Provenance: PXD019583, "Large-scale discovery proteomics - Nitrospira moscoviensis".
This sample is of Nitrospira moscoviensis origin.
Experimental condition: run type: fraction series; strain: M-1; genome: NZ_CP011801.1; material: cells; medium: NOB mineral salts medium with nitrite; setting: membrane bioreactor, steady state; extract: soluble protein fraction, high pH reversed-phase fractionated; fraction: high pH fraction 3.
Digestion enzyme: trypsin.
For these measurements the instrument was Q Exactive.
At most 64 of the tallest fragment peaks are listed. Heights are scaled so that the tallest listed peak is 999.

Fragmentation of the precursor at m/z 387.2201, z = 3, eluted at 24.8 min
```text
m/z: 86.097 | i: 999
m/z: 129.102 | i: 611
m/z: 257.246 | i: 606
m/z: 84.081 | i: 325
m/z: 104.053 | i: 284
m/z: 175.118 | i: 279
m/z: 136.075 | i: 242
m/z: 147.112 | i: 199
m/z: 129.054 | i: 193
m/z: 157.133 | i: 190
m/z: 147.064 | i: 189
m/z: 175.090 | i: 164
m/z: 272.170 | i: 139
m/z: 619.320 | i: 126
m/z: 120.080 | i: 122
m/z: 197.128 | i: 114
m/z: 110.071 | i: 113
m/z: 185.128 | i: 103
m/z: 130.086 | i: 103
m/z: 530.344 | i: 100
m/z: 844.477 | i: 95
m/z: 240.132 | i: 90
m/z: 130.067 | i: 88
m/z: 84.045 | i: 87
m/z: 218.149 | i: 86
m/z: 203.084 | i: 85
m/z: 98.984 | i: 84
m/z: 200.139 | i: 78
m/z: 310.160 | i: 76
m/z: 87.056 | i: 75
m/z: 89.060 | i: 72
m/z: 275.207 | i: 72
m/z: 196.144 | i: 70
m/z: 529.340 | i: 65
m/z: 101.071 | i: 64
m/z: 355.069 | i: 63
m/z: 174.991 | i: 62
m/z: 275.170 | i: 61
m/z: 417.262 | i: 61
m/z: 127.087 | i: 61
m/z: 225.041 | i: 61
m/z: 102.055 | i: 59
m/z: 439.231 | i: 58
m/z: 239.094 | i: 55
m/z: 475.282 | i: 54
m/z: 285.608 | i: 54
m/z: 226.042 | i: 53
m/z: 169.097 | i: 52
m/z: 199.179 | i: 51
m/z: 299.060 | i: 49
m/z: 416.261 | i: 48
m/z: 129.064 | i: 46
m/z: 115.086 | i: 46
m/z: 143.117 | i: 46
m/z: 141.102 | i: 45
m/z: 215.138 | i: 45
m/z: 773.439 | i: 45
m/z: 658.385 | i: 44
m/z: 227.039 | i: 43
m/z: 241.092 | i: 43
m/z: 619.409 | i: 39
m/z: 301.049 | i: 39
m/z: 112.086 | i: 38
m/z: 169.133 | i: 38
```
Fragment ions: y(1) +K at 147.112, y(2) +K at 275.207, y(4) +AE at 475.282, y(7) +ANI at 773.439, y(8) +A at 844.477, b(2) +MA at 203.084, y(1)-H2O at 129.102, y(1)-NH3 at 130.086, a(2) at 175.090, imm E-H2O at 84.045, imm K-NH3 at 84.081, imm L/I at 86.097, imm N at 87.056, imm E at 102.055, imm M at 104.053
Possible peptides:
  MAIAANIAEKK - near certain, 99%
Mods: none | Chemical formula: C50H90N14O15S | From protein: YncE family protein (NITMOv2_4499, A0A0K2GIT7) | Protein positions: 141-151 | Taxon: Nitrospira moscoviensis | Measured neutral mass: 1158.638 Da